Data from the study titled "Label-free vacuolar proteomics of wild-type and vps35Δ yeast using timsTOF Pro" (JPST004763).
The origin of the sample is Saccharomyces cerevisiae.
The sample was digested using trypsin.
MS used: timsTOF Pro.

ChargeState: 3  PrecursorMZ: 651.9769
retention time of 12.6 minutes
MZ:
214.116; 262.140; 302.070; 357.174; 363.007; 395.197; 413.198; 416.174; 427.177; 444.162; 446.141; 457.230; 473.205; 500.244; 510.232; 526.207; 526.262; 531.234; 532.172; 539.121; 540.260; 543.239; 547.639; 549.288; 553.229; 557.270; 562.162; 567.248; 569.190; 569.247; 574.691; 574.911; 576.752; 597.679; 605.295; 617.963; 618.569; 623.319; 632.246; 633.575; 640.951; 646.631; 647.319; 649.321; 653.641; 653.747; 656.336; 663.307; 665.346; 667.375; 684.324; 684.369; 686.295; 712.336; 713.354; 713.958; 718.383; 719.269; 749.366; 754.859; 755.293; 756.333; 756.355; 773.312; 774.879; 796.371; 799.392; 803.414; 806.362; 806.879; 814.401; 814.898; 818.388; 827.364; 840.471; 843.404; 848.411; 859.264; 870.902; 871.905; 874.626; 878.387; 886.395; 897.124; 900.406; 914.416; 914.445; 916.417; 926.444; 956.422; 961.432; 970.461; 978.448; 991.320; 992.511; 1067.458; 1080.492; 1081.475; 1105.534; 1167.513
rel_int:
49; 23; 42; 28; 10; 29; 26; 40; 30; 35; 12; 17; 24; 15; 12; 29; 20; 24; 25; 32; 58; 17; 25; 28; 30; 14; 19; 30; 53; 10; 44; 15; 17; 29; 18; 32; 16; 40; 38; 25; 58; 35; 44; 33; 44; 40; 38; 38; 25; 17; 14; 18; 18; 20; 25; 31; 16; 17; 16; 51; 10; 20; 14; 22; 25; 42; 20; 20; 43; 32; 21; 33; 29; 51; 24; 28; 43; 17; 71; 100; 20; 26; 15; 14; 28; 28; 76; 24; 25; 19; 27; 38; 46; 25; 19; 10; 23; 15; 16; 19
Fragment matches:
- y16^2, 870.902
- b2, 214.116
- b15^2, 796.371
- y6, 656.336
- y9, 970.461
- y12^2, 649.321
- y7, 713.354
- y2, 262.140
- y10-18^2, 526.262
- y11-17, 1167.513
- y4, 500.244
- y5, 557.270
Call: NVEDAQLDVEQGVGHTDK
Confidence: 0.90
Precursor mass error: +0.7 ppm; Bonds covered: 9 of 17; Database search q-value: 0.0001; Source protein: Protein SSO1 (SSO1, P32867); Protein positions: 234-251; Precursor neutral mass: 1952.909 Da